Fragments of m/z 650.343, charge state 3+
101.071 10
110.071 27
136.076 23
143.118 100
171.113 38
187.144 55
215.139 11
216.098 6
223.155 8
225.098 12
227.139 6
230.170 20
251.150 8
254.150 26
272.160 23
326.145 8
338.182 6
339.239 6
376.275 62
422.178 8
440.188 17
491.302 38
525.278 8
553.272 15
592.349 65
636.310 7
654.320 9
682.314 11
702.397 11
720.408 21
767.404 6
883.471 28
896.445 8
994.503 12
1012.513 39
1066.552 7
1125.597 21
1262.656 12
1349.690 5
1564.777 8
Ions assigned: 376.275 y1 +K[+229.1629]; 491.302 y2 +D; 592.349 y3 +T; 720.408 y4 +Q; 883.471 y5 +Y; 1012.513 y6 +E; 1125.597 y7 +I; 1262.656 y8 +H; 1349.690 y9 +S; 1564.777 y11 +NT; 171.113 b2 +GI; 272.160 b3 +T; 1066.552 b10; 702.397 y4-18; 994.503 y6-18; 254.150 b3-18; 143.118 a2; 187.144 IT-28 internal; 215.139 IT internal; 216.098 NT internal; 223.155 HI-28 internal; 225.098 SH internal; 251.150 HI internal; 326.145 TSH internal; 338.182 SHI internal; 440.188 NTSH internal; 101.071 imm. Q; 110.071 imm. H; 136.076 imm. Y; 230.170 cleaved tag
Suggested sequence: GITINTSHIEYQTDK[+229.1629]
Match probability: 99%
Mods: a TMT 6/10/11-plex tag on K15; Theoretical neutral mass: 1948.0105 Da; Intensity explained: 90%; Cleavages seen: 12 of 14; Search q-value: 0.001; Source protein: Elongation factor Tu (tuf, P64028); Position in protein: 60-74; Taxon: Staphylococcus aureus; Precursor neutral mass: 1948.007 Da

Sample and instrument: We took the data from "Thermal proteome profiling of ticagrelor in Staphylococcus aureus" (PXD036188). The sample material stems from Staphylococcus aureus. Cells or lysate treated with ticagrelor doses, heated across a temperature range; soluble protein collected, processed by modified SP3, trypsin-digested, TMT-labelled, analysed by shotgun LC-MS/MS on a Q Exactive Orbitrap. Recorded for this sample: tmt mix: ticagrelor doses and temperatures (2D thermal proteome profiling). The proteins were cleaved with trypsin. MS used: Q Exactive.